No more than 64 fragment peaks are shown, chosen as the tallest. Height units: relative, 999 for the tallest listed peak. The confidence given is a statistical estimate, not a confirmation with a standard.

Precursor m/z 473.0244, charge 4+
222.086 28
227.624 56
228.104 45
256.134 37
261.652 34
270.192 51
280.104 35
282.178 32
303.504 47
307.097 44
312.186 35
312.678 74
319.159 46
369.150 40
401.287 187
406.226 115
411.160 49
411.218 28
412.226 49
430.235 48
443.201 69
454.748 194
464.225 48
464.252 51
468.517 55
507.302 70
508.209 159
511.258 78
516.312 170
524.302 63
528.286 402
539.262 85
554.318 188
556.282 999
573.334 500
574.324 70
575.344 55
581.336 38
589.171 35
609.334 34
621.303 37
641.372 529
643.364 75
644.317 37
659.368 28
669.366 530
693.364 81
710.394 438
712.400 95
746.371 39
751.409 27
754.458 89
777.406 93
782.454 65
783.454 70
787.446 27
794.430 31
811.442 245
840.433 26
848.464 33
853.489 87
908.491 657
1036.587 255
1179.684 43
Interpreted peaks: y3 +IIR = 401.287 | y4 +D = 516.312 | y5 +G = 573.334 | y6 +H = 710.394 | y7 +T = 811.442 | y7(2+) = 406.226 | y8 +P = 908.491 | y8(2+) = 454.748 | y8(3+) = 303.504 | y9 +K = 1036.587 | y10(2+) +A = 554.318 | b2 +LR = 270.192 | b5 +DNG = 556.282 | b6 +L = 669.366 | b7 +L = 782.454 | b8 +A = 853.489 | b11 +KPT = 1179.684 | y6-NH3 = 693.364 | b5-NH3 = 539.262 | b11-H2O(2+) = 581.336 | a5 = 528.286 | a6 = 641.372 | a7 = 754.458 | p-H2O(4+) = 468.517 | int. THGD = 411.160 | int. RDNG = 443.201 | int. PTHGDI = 621.303
Sequence: LRDNGLLAKPTHGDIIR (99%)
Modifications: none
Calculated monoisotopic mass: 1888.0643 Da
Precursor mass error: +2.2 ppm
Matched intensity: 77%
Bond coverage: 11 of 16
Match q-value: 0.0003
Source protein: Ornithine aminotransferase, mitochondrial (OAT, P04181)
Taxon: Homo sapiens
Measured neutral mass: 1888.068 Da

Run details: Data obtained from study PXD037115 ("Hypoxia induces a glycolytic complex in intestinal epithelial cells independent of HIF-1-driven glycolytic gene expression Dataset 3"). The sample is from Homo sapiens. The enzyme used for digestion was trypsin. MS/MS acquired on Q Exactive. Where isotope peaks gave a fragment's charge, it was converted to its singly charged m/z.